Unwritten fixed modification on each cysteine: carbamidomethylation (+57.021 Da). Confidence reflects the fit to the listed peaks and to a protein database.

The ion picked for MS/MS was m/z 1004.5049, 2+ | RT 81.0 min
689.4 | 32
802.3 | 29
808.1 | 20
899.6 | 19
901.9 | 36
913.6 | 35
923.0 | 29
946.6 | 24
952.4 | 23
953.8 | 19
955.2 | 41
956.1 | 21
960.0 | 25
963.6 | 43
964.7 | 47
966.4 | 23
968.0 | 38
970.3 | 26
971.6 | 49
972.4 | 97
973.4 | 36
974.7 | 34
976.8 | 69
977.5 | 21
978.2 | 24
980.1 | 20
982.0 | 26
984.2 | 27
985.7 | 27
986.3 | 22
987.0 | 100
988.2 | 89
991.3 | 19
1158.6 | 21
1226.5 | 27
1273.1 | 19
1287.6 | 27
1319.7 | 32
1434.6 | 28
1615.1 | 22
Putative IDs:
- FGQQLFEDLQIGENELK: 0.90
Modified residues: none
Error: +0.2 ppm
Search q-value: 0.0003
Order not shown by the fragments: F1-L5, D8-Q10, G12-K17
Fragment ions: y6 = 689.4; y7 = 802.3; y10 = 1158.6; y11 = 1287.6; b11 = 1319.7; y12 = 1434.6

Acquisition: Enzyme: trypsin. Fragment ions were generated by CID. The fragment scans are low resolution (about ±0.5 m/z).